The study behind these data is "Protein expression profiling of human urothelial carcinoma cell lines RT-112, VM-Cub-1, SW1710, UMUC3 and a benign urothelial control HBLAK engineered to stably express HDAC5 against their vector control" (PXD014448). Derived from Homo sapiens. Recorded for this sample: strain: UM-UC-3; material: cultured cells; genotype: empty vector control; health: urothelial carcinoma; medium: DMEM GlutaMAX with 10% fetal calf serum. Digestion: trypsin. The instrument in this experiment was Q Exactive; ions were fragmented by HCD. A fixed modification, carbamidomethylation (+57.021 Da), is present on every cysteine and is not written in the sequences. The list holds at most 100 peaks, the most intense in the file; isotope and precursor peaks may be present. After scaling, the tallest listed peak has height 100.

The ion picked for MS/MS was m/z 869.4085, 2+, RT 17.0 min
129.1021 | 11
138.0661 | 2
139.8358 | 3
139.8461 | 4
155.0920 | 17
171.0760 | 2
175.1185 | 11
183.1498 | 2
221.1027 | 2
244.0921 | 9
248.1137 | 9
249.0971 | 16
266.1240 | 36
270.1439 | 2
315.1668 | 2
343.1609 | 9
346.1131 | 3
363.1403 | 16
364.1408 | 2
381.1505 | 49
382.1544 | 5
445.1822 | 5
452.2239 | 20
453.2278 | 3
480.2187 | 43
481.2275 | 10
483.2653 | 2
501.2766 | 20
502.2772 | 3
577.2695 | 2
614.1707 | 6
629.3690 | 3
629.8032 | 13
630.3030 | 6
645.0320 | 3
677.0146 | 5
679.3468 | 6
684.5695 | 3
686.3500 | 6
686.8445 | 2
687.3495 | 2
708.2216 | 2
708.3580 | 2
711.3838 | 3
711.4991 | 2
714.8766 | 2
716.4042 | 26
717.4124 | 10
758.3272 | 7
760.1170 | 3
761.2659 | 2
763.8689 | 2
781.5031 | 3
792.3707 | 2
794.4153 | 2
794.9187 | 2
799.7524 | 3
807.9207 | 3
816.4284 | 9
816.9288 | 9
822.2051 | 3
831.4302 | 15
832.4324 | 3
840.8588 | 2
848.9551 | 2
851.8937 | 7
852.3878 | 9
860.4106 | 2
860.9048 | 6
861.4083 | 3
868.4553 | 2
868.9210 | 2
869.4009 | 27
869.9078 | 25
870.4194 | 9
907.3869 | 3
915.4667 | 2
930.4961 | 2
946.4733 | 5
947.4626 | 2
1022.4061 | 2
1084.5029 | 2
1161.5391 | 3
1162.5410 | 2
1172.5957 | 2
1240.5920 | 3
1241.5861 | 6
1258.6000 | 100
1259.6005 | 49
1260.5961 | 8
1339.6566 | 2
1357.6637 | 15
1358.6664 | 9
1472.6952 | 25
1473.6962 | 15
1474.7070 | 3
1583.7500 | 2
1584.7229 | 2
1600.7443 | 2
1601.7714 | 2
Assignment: HQDVPSQDDSKPTQR
Conf.: firm, 99%
Alternative assignments: -
Modifications: none
Calculated monoisotopic mass: 1736.8078 Da
Bond coverage: 10 of 14
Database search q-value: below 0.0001
Order not shown by the fragments: S6-D8, P12-Q14
Matched peaks: {"1258.6000": "y11+", "381.1505": "b3+", "1259.6005": "y11+ isotope", "480.2187": "b4+", "266.1240": "b2+", "716.4042": "y6+", "1472.6952": "y13+", "452.2239": "a4+", "501.2766": "y4+", "363.1403": "b3-H2O+", "249.0971": "b2-NH3+", "1473.6962": "y13+ isotope", "1357.6637": "y12+", "831.4302": "y7+", "629.8032": "y11++", "175.1185": "y1+", "717.4124": "y6+ isotope", "1358.6664": "y12+ isotope", "248.1137": "b2-H2O+", "244.0921": "int QD", "343.1609": "int QDV", "1260.5961": "y11+ 2nd isotope", "630.3030": "y11++ isotope", "382.1544": "b3+ isotope", "453.2278": "a4+ isotope", "1161.5391": "y10+", "832.4324": "y7+ isotope", "1474.7070": "y13+ 2nd isotope", "907.3869": "b8+", "1240.5920": "y11-H2O+", "629.3690": "y5+", "502.2772": "y4+ isotope", "1600.7443": "y14+", "1022.4061": "b9+", "860.4106": "prec-H2O++", "364.1408": "b3-H2O+ isotope", "577.2695": "b5+", "483.2653": "y4-H2O+", "1339.6566": "y12-H2O+", "1162.5410": "y10+ isotope"}